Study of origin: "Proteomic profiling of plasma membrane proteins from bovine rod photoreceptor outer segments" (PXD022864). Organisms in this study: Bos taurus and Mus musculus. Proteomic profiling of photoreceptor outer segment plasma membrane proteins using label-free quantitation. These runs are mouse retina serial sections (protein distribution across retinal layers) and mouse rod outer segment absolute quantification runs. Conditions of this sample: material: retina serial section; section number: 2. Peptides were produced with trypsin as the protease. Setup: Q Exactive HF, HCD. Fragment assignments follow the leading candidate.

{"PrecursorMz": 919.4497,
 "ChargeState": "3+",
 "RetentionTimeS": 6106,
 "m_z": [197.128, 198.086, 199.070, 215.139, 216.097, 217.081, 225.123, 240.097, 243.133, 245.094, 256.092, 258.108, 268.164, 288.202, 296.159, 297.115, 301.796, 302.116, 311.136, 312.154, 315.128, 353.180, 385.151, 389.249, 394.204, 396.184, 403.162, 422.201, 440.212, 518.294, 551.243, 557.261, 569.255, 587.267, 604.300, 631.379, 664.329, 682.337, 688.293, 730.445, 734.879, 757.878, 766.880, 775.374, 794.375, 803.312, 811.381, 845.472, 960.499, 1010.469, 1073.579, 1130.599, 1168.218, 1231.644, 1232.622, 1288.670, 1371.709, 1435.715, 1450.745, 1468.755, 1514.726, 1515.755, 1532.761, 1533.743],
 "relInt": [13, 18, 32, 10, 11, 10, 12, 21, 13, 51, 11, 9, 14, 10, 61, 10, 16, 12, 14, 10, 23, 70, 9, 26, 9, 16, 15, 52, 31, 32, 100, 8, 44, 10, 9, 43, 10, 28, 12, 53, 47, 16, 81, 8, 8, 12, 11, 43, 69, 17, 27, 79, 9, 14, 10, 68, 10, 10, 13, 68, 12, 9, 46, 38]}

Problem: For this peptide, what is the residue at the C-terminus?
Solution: Arginine, R.

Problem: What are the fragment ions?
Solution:
y2: 288.202
y3: 389.249
y4: 518.294
y5: 631.379
y6: 730.445
y7: 845.472
y8: 960.499
y9: 1073.579
y10: 1130.599
y11: 1231.644
y12: 1288.670
y13: 1435.715
y14: 1532.761
y14++: 766.880
b2: 225.123
b3: 296.159
b4: 353.180
b5: 440.212
b6: 569.255
b7: 682.337
b8: 811.381
b10: 1010.469
y13-CH4SO: 1371.709
y14-CH4SO: 1468.755
y14-CH4SO++: 734.879
y14-H2O++: 757.878
b5-H2O: 422.201
b6-H2O: 551.243
b7-H2O: 664.329
a2: 197.128
a3: 268.164
int. AGS-H2O: 198.086
int. SE-H2O: 199.070
int. TI: 215.139
int. AGS: 216.097
int. SE: 217.081
int. EQ-H2O: 240.097
int. EL: 243.133
int. PM[+15.9949]: 245.094
int. EQ: 258.108
int. PM[+15.9949]G: 302.116
int. DVP: 312.154
int. QAD: 315.128
int. PM[+15.9949]GT: 403.162

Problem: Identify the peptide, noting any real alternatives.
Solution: [-17.0265]-QLAGSELEQADVPM[+15.9949]GTGLDDVLETIR - 99%

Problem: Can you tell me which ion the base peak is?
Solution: m/z 551.243 = b6-H2O; the first 6 residues (QLAGSE), charge 1+ after loss of water.

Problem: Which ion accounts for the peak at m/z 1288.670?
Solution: The signal at m/z 1288.670 corresponds to y12, namely the last 12 residues (GTGLDDVLETIR), charge 1+.

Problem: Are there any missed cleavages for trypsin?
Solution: No missed cleavages.